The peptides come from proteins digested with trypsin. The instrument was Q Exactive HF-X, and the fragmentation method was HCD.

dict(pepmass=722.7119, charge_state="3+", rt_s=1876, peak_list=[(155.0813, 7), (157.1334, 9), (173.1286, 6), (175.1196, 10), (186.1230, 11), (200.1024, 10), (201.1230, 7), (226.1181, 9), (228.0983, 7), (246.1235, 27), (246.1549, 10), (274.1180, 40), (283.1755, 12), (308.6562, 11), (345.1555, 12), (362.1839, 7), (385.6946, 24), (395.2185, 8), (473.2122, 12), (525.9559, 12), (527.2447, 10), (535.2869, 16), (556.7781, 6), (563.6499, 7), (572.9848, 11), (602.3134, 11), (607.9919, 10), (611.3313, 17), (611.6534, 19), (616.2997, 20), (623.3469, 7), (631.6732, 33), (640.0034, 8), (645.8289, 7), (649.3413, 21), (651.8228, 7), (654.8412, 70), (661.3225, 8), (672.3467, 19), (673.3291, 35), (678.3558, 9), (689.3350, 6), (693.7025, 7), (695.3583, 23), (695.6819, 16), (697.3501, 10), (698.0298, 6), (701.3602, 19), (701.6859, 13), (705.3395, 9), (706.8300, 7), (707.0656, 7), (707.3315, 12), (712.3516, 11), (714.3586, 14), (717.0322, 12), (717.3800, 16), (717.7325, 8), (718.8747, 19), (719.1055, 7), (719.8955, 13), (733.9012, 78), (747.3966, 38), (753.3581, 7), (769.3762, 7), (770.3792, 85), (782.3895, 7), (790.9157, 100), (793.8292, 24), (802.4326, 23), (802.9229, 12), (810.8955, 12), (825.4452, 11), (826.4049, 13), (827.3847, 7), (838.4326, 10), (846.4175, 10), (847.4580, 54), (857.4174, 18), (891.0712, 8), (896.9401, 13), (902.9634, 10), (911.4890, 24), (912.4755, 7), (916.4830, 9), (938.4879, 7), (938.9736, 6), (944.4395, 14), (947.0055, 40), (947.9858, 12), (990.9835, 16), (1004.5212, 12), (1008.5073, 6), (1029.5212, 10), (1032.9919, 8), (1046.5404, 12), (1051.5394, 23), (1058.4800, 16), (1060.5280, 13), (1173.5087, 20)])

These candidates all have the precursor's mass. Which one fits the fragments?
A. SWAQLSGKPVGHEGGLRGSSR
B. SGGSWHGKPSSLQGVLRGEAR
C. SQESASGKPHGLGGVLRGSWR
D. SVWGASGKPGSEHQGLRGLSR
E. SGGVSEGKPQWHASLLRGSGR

A, sequence SWAQLSGKPVGHEGGLRGSSR.

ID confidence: almost certain
Fragment matches: y1 at 175.1196 | a2 at 246.1235 | b2 at 274.1180 | int(GKP) at 283.1755 | b3 at 345.1555 | y8++ at 395.2185 | b4 at 473.2122 | y11++ at 556.7781 | y18+++ at 607.9919 | y19+++ at 631.6732 | y13-H2O++ at 645.8289 | y13++ at 654.8412 | b6 at 673.3291 | y20+++ at 693.7025 | precursor-NH3+++ at 717.0322 | y15++ at 747.3966 | y16++ at 790.9157 | b16++ at 802.9229 | y17++ at 847.4580 | y18-NH3++ at 902.9634 | y18++ at 911.4890 | y19++ at 947.0055
Probable second peptide in the scan: GGRPGLSSLPPRGPHHLDNSSPGPGSEAR, charge 4, m/z 723.12; its peaks: y2 at 246.1549 | y6 at 616.2997 | y8 at 770.3792 | y10 at 944.4395 | y11 at 1058.4800 | y12 at 1173.5087